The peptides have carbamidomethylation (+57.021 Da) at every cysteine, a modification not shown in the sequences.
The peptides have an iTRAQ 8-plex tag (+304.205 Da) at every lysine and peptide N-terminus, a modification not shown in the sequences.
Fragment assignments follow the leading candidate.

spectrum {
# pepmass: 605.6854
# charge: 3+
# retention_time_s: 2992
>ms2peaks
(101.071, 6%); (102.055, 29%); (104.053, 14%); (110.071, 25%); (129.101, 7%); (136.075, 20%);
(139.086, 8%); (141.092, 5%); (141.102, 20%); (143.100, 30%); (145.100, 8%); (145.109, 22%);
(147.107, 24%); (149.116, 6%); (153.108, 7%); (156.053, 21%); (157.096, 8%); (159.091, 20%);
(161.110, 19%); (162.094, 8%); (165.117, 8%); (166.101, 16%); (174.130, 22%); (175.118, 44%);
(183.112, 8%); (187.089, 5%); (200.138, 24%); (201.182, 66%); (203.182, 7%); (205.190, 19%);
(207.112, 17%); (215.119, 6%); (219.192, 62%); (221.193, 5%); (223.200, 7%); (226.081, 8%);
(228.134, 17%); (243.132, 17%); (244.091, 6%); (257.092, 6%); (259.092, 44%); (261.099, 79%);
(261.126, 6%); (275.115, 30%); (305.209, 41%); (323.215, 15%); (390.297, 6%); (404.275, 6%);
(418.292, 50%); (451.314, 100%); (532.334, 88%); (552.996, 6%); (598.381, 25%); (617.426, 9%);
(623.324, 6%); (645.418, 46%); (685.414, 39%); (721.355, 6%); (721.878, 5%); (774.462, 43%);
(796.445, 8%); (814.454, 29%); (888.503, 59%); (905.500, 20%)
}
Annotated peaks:
451.314 y1
532.334 b2
888.503 b5
418.292 b1
645.418 b3
774.462 b4
305.209 intact tag
685.414 y3
102.055 E immonium
814.454 y4
598.381 y2
617.426 a3
796.445 y4-18
390.297 a1
Best hit: INLENIESFK - very high
Intensity explained: 40%; Bonds covered: 9 of 9; Precursor neutral mass: 1814.034 Da; Order not fixed by the main ion series: none

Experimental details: Cleaved with trypsin. Recorded on Q Exactive.